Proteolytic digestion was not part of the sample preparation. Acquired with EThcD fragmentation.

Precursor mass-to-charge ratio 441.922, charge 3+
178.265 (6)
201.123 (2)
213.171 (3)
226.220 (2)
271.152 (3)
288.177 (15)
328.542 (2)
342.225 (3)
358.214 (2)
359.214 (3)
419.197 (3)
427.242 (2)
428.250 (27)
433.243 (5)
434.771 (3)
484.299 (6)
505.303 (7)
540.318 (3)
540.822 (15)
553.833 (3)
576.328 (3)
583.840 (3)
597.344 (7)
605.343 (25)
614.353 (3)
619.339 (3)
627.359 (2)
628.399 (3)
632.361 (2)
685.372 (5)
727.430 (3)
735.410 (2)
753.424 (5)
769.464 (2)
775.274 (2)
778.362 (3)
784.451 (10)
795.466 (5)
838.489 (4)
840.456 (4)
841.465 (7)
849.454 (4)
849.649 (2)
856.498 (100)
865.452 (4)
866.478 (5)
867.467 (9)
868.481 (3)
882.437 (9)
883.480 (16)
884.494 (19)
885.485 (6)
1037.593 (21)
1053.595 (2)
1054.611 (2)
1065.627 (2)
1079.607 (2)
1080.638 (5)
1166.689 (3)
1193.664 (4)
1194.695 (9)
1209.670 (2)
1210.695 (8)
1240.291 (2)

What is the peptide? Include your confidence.
NRVPRSGKPAEL
Estimated confidence: very strong
Next best: nothing close

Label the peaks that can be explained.
271.152 b2, 288.177 c2, 342.225 a3, 484.299 c4, 505.303 c9^2+, 540.822 c10^2+, 597.344 z11^2+, 605.343 c11^2+, 614.353 y6, 685.372 z7, 727.430 c6, 784.451 c7, 840.456 y8-17, 841.465 z8, 1037.593 z10, 1053.595 y10, 1080.638 c10, 1193.664 z11, 1194.695 z11+1, 1209.670 c11

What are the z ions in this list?
z7, z8, z10 and z11.

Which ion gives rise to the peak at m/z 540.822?
What appears at m/z 540.822 is c10^2+, namely the first 10 residues (NRVPRSGKPA), charge 2+.

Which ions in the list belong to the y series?
y6 and y10.

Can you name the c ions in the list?
c2, c4, c6, c7, c9, c10 and c11.